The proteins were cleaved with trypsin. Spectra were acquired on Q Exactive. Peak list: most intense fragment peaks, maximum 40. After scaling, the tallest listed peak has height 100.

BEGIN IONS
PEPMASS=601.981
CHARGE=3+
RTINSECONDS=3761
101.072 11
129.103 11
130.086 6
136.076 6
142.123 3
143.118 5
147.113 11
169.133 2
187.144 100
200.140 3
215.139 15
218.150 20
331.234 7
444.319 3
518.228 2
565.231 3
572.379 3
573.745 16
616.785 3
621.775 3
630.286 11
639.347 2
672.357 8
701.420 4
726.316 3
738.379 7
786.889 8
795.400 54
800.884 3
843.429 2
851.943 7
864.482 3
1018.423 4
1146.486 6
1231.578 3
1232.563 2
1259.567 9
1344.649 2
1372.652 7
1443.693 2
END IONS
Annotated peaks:
147.113  y1 +K
218.150  y2 +A
331.234  y3 +L
444.319  y4 +L
851.943  y15^2
129.103  y1-18
130.086  y1-17
200.140  y2-18
843.429  y15-17^2
What it could be:
#1 TKFSSPVDM[Oxidation]LSILLAK with a calcium ion in place of two protons (+37.947 Da); the site is not settled, doubtful, 25%
#2 EIEELTKIC[Carbamidomethyl]DELIAK, doubtful, 10%